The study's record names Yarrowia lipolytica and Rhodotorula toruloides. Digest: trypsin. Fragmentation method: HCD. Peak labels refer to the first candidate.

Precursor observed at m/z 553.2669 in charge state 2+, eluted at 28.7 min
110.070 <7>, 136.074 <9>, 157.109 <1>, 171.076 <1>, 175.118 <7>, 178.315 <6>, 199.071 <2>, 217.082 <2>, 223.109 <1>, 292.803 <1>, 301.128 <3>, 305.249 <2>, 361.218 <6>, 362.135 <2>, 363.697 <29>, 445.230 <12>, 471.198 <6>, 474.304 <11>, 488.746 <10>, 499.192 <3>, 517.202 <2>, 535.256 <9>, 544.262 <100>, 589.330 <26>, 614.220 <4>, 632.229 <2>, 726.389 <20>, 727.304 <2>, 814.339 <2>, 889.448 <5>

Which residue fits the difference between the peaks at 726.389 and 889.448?
The interval measures 163.059 and matches tyrosine (Y), residue mass 163.063.

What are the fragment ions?
ion	m/z
y1 +R	175.118
y3 +SV	361.218
y4 +L	474.304
y5 +D	589.330
y6 +H	726.389
y6^2+	363.697
y7 +Y	889.448
y7^2+	445.230
y8^2+ +S	488.746
b2 +ES	217.082
b4 +YH	517.202
b5 +D	632.229
y1-H2O	157.109
b2-H2O	199.071
b3-H2O	362.135
b4-H2O	499.192
b5-H2O	614.220
b6-H2O	727.304
b7-H2O	814.339
parent-H2O^2+	544.262
int YH	301.128
immonium H	110.070
immonium Y	136.074

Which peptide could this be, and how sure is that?
ESYHDLSVR
Match confidence: near certain, 99%

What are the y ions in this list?
y1, y3, y4, y5, y6, y7 and y8.

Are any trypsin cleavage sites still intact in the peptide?
None present.

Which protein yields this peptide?
FGENESH: predicted gene_8.50 protein (FGENESH: predicted gene_8.50, A0A0K3CF58, Rhodotorula toruloides), residues 1507 to 1515 (not unique: other genes encoding it, 3).